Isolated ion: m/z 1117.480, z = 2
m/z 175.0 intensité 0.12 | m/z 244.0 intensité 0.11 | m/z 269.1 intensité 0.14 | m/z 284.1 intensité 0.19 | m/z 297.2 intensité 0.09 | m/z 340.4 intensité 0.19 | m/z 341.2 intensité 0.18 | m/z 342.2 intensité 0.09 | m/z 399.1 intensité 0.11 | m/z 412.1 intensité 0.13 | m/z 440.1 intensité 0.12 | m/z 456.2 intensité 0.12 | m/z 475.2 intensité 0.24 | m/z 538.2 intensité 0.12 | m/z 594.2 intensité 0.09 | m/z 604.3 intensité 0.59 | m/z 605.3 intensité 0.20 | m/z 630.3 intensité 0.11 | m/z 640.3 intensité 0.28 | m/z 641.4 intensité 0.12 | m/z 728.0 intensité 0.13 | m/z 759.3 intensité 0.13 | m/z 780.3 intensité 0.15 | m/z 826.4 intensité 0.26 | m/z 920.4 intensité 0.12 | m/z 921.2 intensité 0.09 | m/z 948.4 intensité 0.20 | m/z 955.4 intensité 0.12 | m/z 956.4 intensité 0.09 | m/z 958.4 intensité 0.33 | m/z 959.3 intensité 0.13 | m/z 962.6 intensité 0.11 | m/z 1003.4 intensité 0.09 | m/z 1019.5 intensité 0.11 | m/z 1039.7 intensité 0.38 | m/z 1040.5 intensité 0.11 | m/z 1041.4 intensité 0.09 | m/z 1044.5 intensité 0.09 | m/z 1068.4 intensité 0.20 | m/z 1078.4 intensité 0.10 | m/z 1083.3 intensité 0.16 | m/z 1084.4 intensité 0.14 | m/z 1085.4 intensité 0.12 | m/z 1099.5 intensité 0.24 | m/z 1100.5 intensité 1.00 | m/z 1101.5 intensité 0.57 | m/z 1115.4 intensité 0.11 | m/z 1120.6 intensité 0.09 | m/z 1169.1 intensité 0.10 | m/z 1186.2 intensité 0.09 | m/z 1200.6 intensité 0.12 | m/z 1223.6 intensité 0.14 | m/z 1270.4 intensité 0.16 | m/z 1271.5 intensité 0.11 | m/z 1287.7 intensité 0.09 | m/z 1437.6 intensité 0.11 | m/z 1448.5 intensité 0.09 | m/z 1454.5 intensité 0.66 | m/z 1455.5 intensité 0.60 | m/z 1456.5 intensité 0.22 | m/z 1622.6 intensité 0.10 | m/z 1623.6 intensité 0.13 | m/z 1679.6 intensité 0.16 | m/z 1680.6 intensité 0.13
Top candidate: VGPADDGPAPSGEEEGEGGGEAGGK[Label:13C(6)15N(2)]
ID confidence: high, 99%
Calculated mass: 2232.9498 Da | Intensity explained: 39% | Observed mass: 2232.945 Da
Peak annotations: 269.1 y3; 640.3 y8; 826.4 y10; 955.4 y11; 1084.4 y12; 1270.4 y14; 1454.5 y16; 728.0 y16^2; 1622.6 y18; 1679.6 y19; 1039.7 y23^2; 440.1 b5; 780.3 b9; 538.2 b6-NH3; 594.2 b7-H2O; 1003.4 b12-H2O; 297.2 a4; 412.1 a5; 1623.6 a18; 641.4 y8 13C; 956.4 y11 13C; 1085.4 y12 13C; 1271.5 y14 13C; 1455.5 y16 13C; 1680.6 y19 13C

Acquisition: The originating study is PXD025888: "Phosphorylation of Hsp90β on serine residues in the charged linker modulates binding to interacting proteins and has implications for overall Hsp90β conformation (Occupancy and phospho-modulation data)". Organism(s): Homo sapiens. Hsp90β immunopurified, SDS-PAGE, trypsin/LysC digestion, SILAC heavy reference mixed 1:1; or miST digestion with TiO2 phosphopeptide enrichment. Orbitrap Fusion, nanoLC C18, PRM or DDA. Analysis was carried out on Orbitrap Fusion. Fragment m/z values are accurate only to about 0.5.